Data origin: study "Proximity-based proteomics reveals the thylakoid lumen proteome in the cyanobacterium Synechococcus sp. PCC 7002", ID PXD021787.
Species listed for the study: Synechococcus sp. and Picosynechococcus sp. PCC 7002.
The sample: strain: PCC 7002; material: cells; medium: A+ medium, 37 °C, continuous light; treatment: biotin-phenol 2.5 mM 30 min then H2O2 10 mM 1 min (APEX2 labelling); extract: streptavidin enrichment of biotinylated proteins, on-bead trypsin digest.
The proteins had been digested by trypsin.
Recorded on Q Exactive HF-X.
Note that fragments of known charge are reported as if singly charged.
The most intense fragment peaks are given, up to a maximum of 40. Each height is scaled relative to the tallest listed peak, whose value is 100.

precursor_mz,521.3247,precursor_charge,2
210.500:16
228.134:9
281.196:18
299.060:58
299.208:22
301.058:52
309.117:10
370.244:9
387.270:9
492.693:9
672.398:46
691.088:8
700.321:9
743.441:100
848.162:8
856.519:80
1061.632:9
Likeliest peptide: GKIAGLDVLR [0.90]
Mods: none; Calculated mass: 1040.6342 Da; Precursor error: +0.6 ppm; Intensity explained: 60%; Backbone bonds with an ion: 4 of 9; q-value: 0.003; From protein: Chaperone protein DnaK (dnaK, A0ABT6F1E4); Residues: 157-166; Measured neutral mass: 1040.635 Da; Peptide ends: one end was not made by the enzyme; Order not shown by the fragments: G1-K2, G5-D7, V8-R10
Identified fragments: 387.270 is y3; 672.398 is y6; 743.441 is y7; 856.519 is y8; 299.208 is b3; 370.244 is b4; 281.196 is b3-H2O